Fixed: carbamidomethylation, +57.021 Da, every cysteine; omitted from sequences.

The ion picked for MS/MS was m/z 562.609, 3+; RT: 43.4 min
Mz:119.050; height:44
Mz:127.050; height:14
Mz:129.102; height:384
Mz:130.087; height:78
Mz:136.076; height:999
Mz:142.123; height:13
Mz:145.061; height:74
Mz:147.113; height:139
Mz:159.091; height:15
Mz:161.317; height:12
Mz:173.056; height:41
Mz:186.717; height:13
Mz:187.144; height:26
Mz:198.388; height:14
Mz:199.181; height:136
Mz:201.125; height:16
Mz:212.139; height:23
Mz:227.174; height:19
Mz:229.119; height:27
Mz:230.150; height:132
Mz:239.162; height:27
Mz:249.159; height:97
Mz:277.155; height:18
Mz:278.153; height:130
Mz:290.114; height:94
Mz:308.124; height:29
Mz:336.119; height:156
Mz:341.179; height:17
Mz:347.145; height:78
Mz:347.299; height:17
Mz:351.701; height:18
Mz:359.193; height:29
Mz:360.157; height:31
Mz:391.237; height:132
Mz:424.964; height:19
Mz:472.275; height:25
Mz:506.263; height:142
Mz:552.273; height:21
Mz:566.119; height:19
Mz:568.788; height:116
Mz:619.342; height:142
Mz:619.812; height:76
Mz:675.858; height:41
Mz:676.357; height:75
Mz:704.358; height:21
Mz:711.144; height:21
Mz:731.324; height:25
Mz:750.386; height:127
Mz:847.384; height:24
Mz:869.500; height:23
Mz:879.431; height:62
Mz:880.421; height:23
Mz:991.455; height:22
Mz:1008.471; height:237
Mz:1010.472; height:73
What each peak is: 136.076 immonium Y; 129.102 y1-H2O; 1008.471 y8; 336.119 b3; 506.263 y4; 619.342 y5; 147.113 y1; 391.237 y3; 230.150 int(TK); 278.153 y2; 750.386 y6; 568.788 y9(2+); 249.159 int(YI-CO); 130.087 y1-NH3; 145.061 a2; 879.431 y7; 675.858 y11(2+); 173.056 b2; 360.157 int(MLD); 308.124 a3; 359.193 int(TKE); 229.119 int(LD); 472.275 int(ITKE); 212.139 int(TK-H2O); 991.455 y8-NH3; 277.155 int(YI); 201.125 int(LD-CO)
Candidate: DGYITKEEMLDIMK
Confidence: 99%
Mods: none
Chemical formula: C73H120N16O25S2
Calculated mass: 1684.8052 Da
Protein match: Kv channel-interacting protein 4 (KCNIP4, Q6PIL6)

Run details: The specimen is from Homo sapiens. Protease used: trypsin. Which fragmentation method? HCD.